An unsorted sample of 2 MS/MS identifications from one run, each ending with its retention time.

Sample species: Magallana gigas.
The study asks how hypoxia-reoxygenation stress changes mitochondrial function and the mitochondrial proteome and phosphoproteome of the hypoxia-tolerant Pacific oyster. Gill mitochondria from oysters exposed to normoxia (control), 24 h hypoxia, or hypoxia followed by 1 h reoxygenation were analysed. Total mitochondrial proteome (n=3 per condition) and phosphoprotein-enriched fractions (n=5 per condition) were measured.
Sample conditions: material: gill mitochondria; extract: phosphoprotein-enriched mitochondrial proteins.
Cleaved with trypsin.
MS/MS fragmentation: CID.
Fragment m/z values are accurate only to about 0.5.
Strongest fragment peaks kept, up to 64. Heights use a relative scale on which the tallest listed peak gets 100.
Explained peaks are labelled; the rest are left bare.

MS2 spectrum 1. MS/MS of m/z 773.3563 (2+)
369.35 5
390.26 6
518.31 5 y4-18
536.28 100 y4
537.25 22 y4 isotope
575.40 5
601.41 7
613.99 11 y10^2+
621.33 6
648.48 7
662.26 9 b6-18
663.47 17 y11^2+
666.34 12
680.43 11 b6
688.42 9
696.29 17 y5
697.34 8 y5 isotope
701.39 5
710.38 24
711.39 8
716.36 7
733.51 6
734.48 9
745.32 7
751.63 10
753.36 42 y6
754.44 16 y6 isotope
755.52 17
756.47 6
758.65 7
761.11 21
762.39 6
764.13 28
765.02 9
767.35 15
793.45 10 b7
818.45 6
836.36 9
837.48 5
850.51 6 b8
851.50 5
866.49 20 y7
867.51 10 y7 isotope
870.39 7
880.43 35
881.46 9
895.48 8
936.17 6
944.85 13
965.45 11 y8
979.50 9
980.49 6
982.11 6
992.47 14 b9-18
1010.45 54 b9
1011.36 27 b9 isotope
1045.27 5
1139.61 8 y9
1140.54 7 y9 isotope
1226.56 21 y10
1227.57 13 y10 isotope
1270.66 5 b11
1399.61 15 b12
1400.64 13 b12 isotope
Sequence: GYVSC[Propionamide]VLGC[Carbamidomethyl]PYEK
Certainty: probable
tR = 81.6 min

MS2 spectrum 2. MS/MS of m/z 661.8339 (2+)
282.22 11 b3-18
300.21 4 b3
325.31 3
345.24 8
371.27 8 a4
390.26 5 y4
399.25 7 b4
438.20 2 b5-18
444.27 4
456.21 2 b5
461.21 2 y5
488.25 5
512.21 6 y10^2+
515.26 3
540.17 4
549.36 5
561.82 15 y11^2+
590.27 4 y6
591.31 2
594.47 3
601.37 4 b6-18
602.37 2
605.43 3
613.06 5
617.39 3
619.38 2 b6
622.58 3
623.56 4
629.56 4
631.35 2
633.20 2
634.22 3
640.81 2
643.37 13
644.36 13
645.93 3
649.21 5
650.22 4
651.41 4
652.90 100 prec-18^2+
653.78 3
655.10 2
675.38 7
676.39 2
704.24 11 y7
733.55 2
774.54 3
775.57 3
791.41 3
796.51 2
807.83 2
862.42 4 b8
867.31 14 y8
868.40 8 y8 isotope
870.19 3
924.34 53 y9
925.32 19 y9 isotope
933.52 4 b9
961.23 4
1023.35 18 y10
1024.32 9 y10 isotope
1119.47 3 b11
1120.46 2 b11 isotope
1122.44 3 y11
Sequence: LSVVGYNEAGEGK
Certainty: secure
tR = 57.9 min